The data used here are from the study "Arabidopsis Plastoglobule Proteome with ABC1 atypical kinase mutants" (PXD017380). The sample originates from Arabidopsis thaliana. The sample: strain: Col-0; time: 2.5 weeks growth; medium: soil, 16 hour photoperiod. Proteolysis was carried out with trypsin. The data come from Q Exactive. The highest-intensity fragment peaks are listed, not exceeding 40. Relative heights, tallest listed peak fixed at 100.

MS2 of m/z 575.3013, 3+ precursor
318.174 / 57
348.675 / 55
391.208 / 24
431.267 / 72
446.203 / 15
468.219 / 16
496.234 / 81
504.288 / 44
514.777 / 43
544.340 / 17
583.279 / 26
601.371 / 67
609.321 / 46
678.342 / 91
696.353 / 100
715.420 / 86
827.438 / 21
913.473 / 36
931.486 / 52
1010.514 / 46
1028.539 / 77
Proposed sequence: LHAC[Propionamide]ISPSENGLINGK
Posterior probability: 70%
Peaks accounted for:
  318.174 y3
  348.675 b6++
  431.267 y4
  496.234 b4
  514.777 y10++
  544.340 y5
  601.371 y6
  609.321 b5
  678.342 b6-H2O
  696.353 b6
  715.420 y7
  827.438 y8-NH3
  913.473 y9-H2O
  931.486 y9
  1010.514 y10-H2O
  1028.539 y10